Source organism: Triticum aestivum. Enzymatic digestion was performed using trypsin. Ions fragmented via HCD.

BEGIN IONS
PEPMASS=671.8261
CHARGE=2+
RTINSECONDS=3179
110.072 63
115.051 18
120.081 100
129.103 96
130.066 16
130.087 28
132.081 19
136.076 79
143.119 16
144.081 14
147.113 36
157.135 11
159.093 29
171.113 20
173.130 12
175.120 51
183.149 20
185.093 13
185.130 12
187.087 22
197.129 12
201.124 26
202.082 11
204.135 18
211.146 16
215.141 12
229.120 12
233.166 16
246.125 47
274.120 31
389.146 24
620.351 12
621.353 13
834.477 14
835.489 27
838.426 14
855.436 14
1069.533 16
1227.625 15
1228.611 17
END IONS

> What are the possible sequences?
* SWDVFNNYIGK - almost certain

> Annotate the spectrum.
120.081 -> imm F, 129.103 -> y1-H2O, 130.087 -> y1-NH3, 136.076 -> imm Y, 143.119 -> int IG-CO, 147.113 -> y1, 159.093 -> imm W, 171.113 -> int IG, 204.135 -> y2, 246.125 -> a2, 274.120 -> b2, 389.146 -> b3, 855.436 -> y7, 1069.533 -> y9

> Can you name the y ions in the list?
y1, y2, y7 and y9.

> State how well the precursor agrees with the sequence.
Since the calculated m/z is 671.8250, the error works out to +1.7 ppm.